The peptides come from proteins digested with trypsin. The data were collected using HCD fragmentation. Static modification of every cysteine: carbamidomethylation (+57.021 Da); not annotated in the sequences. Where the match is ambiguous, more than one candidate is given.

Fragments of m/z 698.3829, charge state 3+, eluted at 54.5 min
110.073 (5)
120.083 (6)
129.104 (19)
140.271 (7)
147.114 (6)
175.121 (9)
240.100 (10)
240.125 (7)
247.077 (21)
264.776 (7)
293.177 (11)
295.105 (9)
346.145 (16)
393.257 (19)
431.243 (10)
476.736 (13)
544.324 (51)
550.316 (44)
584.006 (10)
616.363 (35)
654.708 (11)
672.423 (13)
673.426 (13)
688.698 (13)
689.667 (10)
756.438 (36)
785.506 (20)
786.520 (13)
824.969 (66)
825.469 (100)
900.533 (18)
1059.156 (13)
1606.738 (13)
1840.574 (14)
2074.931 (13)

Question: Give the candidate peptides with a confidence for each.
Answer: MDVVHLQEQLDLKLQQR (prob. 0.99)

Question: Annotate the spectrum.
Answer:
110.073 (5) Imm-H
120.083 (6) ?
129.104 (19) ?
140.271 (7) ?
147.114 (6) ?
175.121 (9) y1
240.100 (10) ?
240.125 (7) ?
247.077 (21) b2
264.776 (7) ?
293.177 (11) ?
295.105 (9) ?
346.145 (16) b3
393.257 (19) y6^2
431.243 (10) y3
476.736 (13) b8^2
544.324 (51) y4
550.316 (44) ?
584.006 (10) ?
616.363 (35) y15^3
654.708 (11) y16^3
672.423 (13) y5
673.426 (13) ?
688.698 (13) ?
689.667 (10) ?
756.438 (36) y12^2
785.506 (20) y6
786.520 (13) ?
824.969 (66) y13^2
825.469 (100) y13^2 isotope
900.533 (18) y7
1059.156 (13) ?
1606.738 (13) ?
1840.574 (14) ?
2074.931 (13) ?